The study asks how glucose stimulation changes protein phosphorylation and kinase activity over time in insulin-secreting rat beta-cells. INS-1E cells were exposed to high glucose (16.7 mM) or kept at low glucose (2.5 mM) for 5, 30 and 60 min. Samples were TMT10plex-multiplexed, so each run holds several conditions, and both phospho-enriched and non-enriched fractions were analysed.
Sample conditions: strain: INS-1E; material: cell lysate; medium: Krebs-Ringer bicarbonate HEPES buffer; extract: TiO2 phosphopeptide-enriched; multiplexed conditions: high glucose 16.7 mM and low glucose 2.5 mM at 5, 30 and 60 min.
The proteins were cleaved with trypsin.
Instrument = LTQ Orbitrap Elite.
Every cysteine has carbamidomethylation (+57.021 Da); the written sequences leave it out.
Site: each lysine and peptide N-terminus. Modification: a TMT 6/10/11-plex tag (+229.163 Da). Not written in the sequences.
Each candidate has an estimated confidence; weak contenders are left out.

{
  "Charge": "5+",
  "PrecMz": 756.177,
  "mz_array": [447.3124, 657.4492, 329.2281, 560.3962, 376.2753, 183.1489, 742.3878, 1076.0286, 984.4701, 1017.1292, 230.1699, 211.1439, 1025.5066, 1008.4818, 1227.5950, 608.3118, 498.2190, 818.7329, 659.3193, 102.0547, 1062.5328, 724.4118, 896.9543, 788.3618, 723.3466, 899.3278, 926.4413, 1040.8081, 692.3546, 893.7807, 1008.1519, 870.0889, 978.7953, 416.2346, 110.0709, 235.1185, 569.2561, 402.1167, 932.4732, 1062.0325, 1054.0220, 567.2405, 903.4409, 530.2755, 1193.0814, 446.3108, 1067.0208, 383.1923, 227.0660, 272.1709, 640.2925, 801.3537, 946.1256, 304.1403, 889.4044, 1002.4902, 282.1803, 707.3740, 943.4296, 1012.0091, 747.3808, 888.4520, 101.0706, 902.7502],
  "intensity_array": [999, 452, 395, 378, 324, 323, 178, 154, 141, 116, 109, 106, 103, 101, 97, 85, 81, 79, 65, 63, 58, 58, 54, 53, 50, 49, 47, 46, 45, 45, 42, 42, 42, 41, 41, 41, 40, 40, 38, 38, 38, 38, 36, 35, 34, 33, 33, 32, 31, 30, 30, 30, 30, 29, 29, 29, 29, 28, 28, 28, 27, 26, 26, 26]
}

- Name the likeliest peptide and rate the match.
  GENEETLGRPAQPPSAGETPHS[Phospho]PGVEDAPIAK, 95%

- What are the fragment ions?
  101.0706: immonium Q
102.0547: immonium E
110.0709: immonium H
183.1489: int. PI-28
211.1439: int. PI
230.1699: tag ion
235.1185: int. PH
282.1803: int. API
329.2281: y4(2+)
376.2753: y1
383.1923: int. PGVE
402.1167: int. PHS[Phospho]
416.2346: b2
447.3124: y2
498.2190: int. PGVED
530.2755: b3
560.3962: y3
569.2561: int. PGVEDA
608.3118: b9(2+)
657.4492: y4
659.3193: b4
692.3546: b11(2+)
747.3808: b12-18(2+)
788.3618: b5
889.4044: b6
896.9543: b15(2+)
902.7502: b24(3+)
932.4732: b16(2+)
978.7953: b26(3+)
1002.4902: b7
1017.1292: b27(3+)
1025.5066: b18(2+)
1040.8081: b28(3+)
1067.0208: b19-18(2+)
1076.0286: b19(2+)
1193.0814: b21(2+)
1227.5950: b22-98(2+)

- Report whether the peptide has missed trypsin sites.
  No.

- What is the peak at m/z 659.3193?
  The signal at m/z 659.3193 corresponds to b4, namely the first 4 residues (GENE), charge 1+.

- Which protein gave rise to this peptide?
  LIM domain and actin-binding protein 1 (Lima1, F1LR10), residues 467 to 498.